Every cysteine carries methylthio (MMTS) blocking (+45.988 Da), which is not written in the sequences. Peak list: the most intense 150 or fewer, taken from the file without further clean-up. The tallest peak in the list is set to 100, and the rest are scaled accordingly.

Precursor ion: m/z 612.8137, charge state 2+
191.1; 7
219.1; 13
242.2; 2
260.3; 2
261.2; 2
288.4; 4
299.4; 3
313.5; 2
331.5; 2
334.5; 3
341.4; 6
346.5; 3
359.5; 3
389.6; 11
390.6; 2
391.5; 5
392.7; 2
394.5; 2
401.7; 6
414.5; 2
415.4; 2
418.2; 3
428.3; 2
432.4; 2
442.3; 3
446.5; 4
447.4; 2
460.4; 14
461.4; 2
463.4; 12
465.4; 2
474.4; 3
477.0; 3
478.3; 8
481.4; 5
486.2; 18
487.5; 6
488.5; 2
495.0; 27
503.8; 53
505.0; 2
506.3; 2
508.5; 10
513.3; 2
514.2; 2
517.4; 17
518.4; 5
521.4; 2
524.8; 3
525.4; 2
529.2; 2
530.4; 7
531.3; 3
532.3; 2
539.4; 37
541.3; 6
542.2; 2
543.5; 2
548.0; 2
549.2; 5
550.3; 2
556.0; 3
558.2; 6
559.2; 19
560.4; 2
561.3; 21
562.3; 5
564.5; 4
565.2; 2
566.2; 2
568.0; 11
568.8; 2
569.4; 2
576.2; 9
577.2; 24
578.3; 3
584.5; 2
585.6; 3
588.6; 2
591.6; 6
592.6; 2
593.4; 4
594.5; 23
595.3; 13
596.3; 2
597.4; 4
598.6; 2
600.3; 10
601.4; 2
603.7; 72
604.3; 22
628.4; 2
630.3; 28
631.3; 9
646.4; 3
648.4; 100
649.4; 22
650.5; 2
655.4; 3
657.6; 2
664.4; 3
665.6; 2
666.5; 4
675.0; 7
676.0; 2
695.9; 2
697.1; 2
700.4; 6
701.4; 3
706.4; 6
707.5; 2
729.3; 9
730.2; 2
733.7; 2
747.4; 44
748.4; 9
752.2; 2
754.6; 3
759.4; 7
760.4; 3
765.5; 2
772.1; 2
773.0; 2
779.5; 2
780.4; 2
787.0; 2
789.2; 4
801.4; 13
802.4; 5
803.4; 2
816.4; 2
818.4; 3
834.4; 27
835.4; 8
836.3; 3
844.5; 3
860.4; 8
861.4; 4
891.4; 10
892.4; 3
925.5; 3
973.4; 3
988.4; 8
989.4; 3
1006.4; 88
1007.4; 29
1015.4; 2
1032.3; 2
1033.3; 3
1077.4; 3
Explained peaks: y4 (460.4), y5 (561.3), y6 (648.4), y7 (747.4), y8 (834.4), y9 (891.4), y10 (1006.4), y10++ (503.8), y11++ (539.4), b2 (219.1), b5 (478.3), b6 (577.2), b7 (664.4), y6-H2O (630.3), y10-H2O++ (495.0), b6-H2O (559.2), b9-H2O (818.4), a2 (191.1), parent-H2O++ (603.7), y4 iso1 (461.4), b6-H2O iso1 (560.4), y5 iso1 (562.3), b6 iso1 (578.3), y6-H2O iso1 (631.3), y6 iso1 (649.4), y8 iso1 (835.4), y9 iso1 (892.4), y10 iso1 (1007.4)
What it could be: {"FAN[Deamidated]GSVSTATLR": 0.99}
Elemental formula: C52H85N15O19
Calculated mass: 1223.6146 Da
Mass error: -1.4 ppm
Intensity explained: 57%
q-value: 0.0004
Precursor neutral mass: 1223.613 Da
Order not fixed by the main ion series: A9-R12

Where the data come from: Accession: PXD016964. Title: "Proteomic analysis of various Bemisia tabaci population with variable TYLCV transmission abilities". Sample source (organism): Bemisia tabaci. Sample conditions: material: whole adult insects; medium: cotton seedlings. Peptides were produced with trypsin as the protease. Recorded on LTQ Orbitrap Velos. Low-resolution MS/MS; allow 0.5 m/z on fragment masses.